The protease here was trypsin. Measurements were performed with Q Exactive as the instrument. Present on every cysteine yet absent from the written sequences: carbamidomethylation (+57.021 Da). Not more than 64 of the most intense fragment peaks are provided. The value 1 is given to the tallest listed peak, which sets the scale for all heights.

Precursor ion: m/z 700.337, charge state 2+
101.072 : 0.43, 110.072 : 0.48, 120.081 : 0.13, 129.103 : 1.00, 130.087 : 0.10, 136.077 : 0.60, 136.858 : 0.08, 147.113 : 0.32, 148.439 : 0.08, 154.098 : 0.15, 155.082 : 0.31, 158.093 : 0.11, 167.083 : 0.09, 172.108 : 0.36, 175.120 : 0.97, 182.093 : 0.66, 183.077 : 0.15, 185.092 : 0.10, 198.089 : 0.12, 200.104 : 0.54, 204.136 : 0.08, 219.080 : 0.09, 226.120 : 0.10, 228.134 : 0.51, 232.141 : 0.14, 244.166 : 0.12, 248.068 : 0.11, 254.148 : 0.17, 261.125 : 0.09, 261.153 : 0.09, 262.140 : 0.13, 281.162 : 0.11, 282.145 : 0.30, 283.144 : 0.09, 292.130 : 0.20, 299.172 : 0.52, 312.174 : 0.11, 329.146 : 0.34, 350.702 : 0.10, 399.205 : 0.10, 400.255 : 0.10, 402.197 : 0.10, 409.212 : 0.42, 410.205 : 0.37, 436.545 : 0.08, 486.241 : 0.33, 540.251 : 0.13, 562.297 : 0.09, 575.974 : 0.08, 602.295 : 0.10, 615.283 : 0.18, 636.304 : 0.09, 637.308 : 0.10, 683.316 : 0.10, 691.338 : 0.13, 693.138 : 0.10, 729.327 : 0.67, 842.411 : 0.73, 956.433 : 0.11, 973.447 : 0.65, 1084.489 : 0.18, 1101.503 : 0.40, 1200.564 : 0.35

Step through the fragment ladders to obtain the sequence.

Precursor m/z 700.337, charge 2+, neutral mass 1398.659 Da.

y series, read from the C-terminus, beginning at water plus a proton (19.018):
y1 175.120: +156.102 = R
y2 312.174: +137.054 = H
y3 399.205: +87.031 = S
y4 486.241: +87.036 = S
y5 615.283: +129.042 = E
y6 729.327: +114.044 = N
y7 842.411: +113.084 = L/I
y8 973.447: +131.036 = M
y9 1101.503: +128.056 = Q
y10 1200.564: +99.061 = V
End of the y ladder to MH+: 199.10 = a gap that may be A + Q (this step gives no order)

We read the b series from the N-terminus, starting from a proton (1.007):
b2 200.104: +199.097 = a gap that may be A + Q (this step gives no order)
b3 299.172: +99.068 = V

What the steps support is <199.097>VQMLNESSHR; they leave the rest open. L = Leu or Ile.

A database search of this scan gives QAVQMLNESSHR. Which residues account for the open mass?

- QA: calculated 199.096, observed 199.097
The whole peptide comes to 1398.667 Da, against 1398.659 measured.

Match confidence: secure
Fragment ions: y1 +R 175.120; y2 +H 312.174; y3 +S 399.205; y4 +S 486.241; y5 +E 615.283; y6 +N 729.327; y7 +L 842.411; y8 +M 973.447; y9 +Q 1101.503; y10 +V 1200.564; y11²⁺ +A 636.304; b2 +QA 200.104; b3 +V 299.172; y1-NH3 158.093; y8-NH3 956.433; y9-NH3 1084.489; b2-H2O 182.093; b2-NH3 183.077; b3-H2O 281.162; b3-NH3 282.145; b4-H2O 409.212; b4-NH3 410.205; b5-H2O 540.251; a1 101.072; a2 172.108; p-H2O²⁺ 691.338; int VQ 228.134; H immonium 110.072